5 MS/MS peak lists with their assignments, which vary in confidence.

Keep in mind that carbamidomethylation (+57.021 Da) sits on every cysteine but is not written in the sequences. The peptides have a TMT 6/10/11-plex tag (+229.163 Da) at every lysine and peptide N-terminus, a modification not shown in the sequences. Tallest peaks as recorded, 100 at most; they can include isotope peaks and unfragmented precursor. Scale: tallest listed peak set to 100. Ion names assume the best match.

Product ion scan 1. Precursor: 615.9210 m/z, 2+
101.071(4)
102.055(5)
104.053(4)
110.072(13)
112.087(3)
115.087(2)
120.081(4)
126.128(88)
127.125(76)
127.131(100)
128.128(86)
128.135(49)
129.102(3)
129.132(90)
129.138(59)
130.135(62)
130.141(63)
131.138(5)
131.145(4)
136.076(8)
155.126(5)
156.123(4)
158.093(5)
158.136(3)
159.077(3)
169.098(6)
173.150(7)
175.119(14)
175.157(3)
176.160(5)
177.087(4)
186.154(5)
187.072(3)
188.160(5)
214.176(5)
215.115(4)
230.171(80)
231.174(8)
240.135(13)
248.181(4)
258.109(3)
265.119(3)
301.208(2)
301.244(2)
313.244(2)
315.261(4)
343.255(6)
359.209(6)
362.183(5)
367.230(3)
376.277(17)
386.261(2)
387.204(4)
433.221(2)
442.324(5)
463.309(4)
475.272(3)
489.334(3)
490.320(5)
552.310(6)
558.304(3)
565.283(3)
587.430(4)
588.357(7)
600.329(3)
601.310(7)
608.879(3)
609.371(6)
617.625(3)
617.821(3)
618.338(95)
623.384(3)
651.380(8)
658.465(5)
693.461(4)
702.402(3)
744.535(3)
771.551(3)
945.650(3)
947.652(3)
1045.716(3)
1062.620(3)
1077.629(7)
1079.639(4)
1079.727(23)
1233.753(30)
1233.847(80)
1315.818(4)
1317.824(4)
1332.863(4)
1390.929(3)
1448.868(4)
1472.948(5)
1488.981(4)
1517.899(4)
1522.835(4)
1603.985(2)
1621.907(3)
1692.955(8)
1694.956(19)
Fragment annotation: -
Interpretation: none found

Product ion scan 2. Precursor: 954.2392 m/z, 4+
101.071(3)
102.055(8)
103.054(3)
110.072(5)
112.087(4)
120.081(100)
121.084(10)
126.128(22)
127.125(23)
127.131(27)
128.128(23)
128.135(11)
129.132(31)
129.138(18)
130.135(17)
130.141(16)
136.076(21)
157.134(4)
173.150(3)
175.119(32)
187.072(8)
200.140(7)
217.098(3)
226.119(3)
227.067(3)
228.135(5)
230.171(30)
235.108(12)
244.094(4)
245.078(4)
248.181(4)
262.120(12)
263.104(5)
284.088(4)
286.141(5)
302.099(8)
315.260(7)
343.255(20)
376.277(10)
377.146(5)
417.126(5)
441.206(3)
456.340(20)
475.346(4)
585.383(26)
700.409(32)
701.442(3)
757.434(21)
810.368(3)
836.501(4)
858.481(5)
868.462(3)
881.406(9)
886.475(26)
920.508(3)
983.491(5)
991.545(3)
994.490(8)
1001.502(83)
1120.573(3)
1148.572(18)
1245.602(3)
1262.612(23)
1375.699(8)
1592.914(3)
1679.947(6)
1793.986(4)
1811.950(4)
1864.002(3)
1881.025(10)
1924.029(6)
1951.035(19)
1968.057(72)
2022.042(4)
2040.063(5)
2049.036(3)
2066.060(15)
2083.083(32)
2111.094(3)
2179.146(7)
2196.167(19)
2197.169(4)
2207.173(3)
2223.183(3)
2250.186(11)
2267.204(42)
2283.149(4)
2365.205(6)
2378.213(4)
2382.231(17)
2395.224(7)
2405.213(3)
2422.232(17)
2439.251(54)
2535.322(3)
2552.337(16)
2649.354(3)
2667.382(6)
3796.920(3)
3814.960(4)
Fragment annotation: 175.119 (y1), 1592.914 (y11), 1679.947 (y12), 1793.986 (y13), 1881.025 (y14), 1968.057 (y15), 2083.083 (y16), 2196.167 (y17), 2267.204 (y18), 2382.231 (y19), 2439.251 (y20), 2552.337 (y21), 343.255 (b1), 456.340 (b2), 585.383 (b3), 700.409 (b4), 757.434 (b5), 886.475 (b6), 1001.502 (b7), 1148.572 (b8), 1262.612 (b9), 1375.699 (b10), 1864.002 (y14-NH3), 1951.035 (y15-NH3), 2066.060 (y16-NH3), 2179.146 (y17-NH3), 2250.186 (y18-NH3), 2365.205 (y19-NH3), 2422.232 (y20-NH3), 2535.322 (y21-NH3), 2649.354 (y22-NH3), 868.462 (b6-H2O), 983.491 (b7-H2O), 315.260 (a1), 858.481 (a6), 1120.573 (a8), 187.072 (internal GE), 200.140 (internal NL-CO), 227.067 (internal ED-H2O), 228.135 (internal NL), 235.108 (internal DF-CO), 244.094 (internal GDA), 245.078 (internal ED), 262.120 (internal FN), 263.104 (internal DF), 284.088 (internal EDG-H2O), 286.141 (internal LGD), 302.099 (internal EDG), 377.146 (internal DFN), 417.126 (internal DGED), 101.071 (Imm-Q), 102.055 (Imm-E), 112.087 (Imm-R-NH3), 120.081 (Imm-F), 230.171 (intact tag), 126.128 (tag reporter), 127.125 (tag reporter), 127.131 (tag reporter), 128.128 (tag reporter), 128.135 (tag reporter), 129.132 (tag reporter), 129.138 (tag reporter), 130.135 (tag reporter), 130.141 (tag reporter), 121.084 (Imm-F M+1), 2197.169 (y17 M+1)
Interpretation: LLEDGEDFNLGDALDSSNSMQTIQKTTTRR (prob. 0.99)
Modified residues: only the fixed ones | Formula: C154[13C]8H267N43[15N]2O58S | Precursor error: +0.5 ppm

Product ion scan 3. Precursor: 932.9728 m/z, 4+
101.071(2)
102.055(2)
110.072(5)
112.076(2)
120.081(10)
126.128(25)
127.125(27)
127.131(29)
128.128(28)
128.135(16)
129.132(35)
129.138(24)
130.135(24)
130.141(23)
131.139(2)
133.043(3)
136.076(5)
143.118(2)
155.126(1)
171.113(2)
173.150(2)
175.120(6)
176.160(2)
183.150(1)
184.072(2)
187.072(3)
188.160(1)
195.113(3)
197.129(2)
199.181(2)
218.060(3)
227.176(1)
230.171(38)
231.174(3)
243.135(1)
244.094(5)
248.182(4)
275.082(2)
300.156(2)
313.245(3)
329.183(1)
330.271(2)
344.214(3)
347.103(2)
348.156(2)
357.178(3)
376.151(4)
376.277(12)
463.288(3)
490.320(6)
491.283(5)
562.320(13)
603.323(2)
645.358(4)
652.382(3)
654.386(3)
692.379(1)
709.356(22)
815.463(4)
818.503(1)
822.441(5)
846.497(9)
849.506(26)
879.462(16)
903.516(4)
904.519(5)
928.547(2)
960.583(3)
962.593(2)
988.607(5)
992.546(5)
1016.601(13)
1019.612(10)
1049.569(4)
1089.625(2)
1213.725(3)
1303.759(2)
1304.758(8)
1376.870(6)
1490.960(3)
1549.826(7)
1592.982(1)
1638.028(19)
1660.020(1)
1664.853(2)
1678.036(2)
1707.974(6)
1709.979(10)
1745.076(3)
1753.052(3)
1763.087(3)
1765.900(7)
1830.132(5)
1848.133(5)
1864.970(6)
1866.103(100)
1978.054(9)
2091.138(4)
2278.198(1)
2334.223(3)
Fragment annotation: 175.120 (y1), 603.323 (y5), 960.583 (y6), 1089.625 (y7), 1303.759 (y9), 652.382 (y9 2+), 1549.826 (y11), 1664.853 (y12), 1765.900 (y13), 1864.970 (y14), 1978.054 (y15), 2091.138 (y16), 2334.223 (y19), 344.214 (b1), 491.283 (b2), 562.320 (b3), 709.356 (b4), 822.441 (b5), 879.462 (b6), 992.546 (b7), 1049.569 (b8), 645.358 (b4-CH4SO), 815.463 (b6-CH4SO), 928.547 (b7-CH4SO), 463.288 (a2), 244.094 (internal GEG), 275.082 (internal GCG), 300.156 (internal GEI), 347.103 (internal CGE), 357.178 (internal GGEI), 102.055 (Imm-E), 120.081 (Imm-F), 133.043 (Imm-C(cam)), 230.171 (intact tag), 126.128 (tag reporter), 127.125 (tag reporter), 127.131 (tag reporter), 128.128 (tag reporter), 128.135 (tag reporter), 129.132 (tag reporter), 129.138 (tag reporter), 130.135 (tag reporter), 130.141 (tag reporter), 131.139 (tag reporter), 231.174 (intact tag M+1)
Interpretation: NFAM[Oxidation]IGLGCGEGGEIIVTDMDTIEKSNLNR (prob. 0.99)
Modified residues: oxidation on M4 | Formula: C152[13C]8H264N40[15N]2O53S3 | Precursor error: -0.1 ppm

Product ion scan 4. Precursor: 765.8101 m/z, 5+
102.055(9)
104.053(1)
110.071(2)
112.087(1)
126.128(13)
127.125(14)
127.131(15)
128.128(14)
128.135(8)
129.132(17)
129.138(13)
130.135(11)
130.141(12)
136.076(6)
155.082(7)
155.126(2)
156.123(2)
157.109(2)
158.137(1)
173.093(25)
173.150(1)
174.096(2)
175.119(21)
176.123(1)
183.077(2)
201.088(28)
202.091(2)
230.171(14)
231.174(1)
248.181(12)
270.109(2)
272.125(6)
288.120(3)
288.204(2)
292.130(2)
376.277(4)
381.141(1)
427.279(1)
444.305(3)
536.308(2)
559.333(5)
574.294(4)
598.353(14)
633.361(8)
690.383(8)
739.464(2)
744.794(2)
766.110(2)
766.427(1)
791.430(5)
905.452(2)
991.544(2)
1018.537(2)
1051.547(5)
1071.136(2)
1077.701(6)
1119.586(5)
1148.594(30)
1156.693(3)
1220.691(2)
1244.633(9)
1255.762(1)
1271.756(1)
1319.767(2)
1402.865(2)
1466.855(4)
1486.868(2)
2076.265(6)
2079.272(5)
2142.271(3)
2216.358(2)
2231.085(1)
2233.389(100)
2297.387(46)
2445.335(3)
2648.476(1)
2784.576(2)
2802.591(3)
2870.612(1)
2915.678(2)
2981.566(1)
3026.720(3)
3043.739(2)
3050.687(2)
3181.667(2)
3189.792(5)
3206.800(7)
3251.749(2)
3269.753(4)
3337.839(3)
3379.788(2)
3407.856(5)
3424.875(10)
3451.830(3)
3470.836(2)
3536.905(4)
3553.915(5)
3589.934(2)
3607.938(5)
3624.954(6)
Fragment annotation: -
Interpretation: none found

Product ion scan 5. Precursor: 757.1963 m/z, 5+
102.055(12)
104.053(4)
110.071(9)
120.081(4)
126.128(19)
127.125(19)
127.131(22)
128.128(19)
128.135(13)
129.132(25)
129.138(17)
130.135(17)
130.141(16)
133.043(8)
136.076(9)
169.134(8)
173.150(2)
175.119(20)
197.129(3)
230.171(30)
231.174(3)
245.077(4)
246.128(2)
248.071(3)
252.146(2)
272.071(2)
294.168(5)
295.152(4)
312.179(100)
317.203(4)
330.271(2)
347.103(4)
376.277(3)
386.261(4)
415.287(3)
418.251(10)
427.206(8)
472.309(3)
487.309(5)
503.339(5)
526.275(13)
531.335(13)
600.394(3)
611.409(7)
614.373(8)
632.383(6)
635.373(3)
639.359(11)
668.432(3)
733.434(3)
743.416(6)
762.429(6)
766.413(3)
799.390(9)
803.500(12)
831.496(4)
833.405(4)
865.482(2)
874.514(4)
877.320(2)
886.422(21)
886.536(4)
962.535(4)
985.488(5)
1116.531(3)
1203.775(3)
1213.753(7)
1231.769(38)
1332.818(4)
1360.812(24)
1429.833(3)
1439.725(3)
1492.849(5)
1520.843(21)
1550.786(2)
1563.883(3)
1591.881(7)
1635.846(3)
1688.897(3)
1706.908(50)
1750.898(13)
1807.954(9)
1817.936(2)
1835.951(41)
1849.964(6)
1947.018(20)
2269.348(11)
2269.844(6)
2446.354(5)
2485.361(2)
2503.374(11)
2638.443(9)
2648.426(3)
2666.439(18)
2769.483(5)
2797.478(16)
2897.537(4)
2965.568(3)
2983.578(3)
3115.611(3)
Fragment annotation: 175.119 (y1), 312.179 (y2), 427.206 (y3), 526.275 (y4), 639.359 (y5), 799.390 (y6), 886.422 (y7), 985.488 (y8), 1116.531 (y9), 1750.898 (y13), 1849.964 (y14), 1947.018 (y15), 317.203 (b1), 418.251 (b2), 531.335 (b3), 632.383 (b4), 874.514 (b6), 1231.769 (b7), 1360.812 (b8), 1520.843 (b9), 1591.881 (b10), 1706.908 (b11), 1835.951 (b12), 2446.354 (b16), 2503.374 (b17), 2666.439 (b18), 2797.478 (b19), 2983.578 (b21), 294.168 (y2-H2O), 295.152 (y2-NH3), 614.373 (b4-H2O), 743.416 (b5-H2O), 1213.753 (b7-H2O), 1688.897 (b11-H2O), 1817.936 (b12-H2O), 2485.361 (b17-H2O), 2648.426 (b18-H2O), 2965.568 (b21-H2O), 503.339 (a3), 1203.775 (a7), 1332.818 (a8), 1492.849 (a9), 1563.883 (a10), 1807.954 (a12), 2638.443 (a18), 2769.483 (a19), 169.134 (internal PV-CO), 197.129 (internal PV), 245.077 (internal DE), 248.071 (internal SC), 347.103 (internal CAD), 415.287 (internal GK), 472.309 (internal GKG), 487.309 (internal KE), 600.394 (internal EIK), 611.409 (internal PVGK), 635.373 (internal GKGY), 668.432 (internal PVGKG), 831.496 (internal PVGKGY), 102.055 (Imm-E), 104.053 (Imm-M), 110.071 (Imm-H), 133.043 (Imm-C(cam)), 136.076 (Imm-Y), 230.171 (intact tag), 126.128 (tag reporter), 127.125 (tag reporter), 127.131 (tag reporter), 128.128 (tag reporter), 128.135 (tag reporter), 129.132 (tag reporter), 129.138 (tag reporter), 130.135 (tag reporter), 130.141 (tag reporter), 231.174 (intact tag M+1)
Interpretation: STITEIKECADEPVGKGYMVSCLVDHR (prob. 0.99)
Modified residues: only the fixed ones | Formula: C154[13C]12H272N39[15N]3O51S3 | Precursor error: -0.2 ppm

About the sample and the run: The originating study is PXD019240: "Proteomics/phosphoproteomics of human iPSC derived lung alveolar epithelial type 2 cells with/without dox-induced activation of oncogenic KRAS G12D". Origin (species): Homo sapiens. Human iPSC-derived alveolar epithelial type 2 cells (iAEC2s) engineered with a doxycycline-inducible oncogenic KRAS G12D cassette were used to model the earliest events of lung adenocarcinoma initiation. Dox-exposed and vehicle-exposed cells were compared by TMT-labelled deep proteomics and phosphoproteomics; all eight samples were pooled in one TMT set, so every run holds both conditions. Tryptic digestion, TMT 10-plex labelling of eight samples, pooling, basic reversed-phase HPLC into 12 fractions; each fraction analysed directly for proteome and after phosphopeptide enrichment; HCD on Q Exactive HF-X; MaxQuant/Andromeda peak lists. Proteolytic enzyme: trypsin. The data come from Q Exactive HF-X. Note that fragments of known charge are reported as if singly charged.